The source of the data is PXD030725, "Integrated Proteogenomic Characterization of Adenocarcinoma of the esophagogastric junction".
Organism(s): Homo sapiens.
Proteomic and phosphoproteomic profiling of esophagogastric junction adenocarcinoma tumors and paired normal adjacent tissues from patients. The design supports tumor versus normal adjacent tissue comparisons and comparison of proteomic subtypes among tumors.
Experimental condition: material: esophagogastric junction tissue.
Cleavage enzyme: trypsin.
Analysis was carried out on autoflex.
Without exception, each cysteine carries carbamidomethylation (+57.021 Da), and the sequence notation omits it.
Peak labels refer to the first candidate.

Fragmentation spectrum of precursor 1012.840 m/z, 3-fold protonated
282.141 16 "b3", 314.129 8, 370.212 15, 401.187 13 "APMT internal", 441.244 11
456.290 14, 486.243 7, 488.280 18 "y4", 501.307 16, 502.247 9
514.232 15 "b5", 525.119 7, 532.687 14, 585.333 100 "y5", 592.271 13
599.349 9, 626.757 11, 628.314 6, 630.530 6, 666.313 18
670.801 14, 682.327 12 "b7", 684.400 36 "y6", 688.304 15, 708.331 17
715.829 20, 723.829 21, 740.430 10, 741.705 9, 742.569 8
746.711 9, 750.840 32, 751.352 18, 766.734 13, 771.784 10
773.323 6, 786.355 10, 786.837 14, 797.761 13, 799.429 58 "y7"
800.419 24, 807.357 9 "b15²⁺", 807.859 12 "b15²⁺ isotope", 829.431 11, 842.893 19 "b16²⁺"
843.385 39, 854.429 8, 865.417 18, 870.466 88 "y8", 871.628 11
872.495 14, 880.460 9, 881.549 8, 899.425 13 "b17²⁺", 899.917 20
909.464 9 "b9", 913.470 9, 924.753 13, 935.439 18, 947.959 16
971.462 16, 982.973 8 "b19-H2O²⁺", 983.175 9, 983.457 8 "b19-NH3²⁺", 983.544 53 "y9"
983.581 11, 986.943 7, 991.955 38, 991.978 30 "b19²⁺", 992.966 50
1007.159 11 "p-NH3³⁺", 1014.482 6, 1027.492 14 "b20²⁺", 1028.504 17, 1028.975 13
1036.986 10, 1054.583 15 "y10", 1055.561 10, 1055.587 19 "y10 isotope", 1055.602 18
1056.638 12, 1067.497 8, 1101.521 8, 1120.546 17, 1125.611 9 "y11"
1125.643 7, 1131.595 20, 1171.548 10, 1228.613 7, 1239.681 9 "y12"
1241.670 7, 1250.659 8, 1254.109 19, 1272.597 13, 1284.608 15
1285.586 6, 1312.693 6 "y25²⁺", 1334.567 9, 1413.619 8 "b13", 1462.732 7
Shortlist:
  (+42.01)-AAPMTPAARPEDYEAALNAALADVPELAR | 99%
PTMs: acetylation on the N-terminus
Formula: C132H210N36O44S
Explained intensity: 38%
Backbone bonds with an ion: 17 of 28
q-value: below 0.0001
Protein: 1,4-alpha-glucan-branching enzyme (GBE1, Q04446)
Residues: 2-30
Taxon: Homo sapiens
Neutral mass: 3035.498 Da
Stretches of unproven order: A1-P3, P6-A7, A8-R9, P10-Y13, E14-A15, E26-R29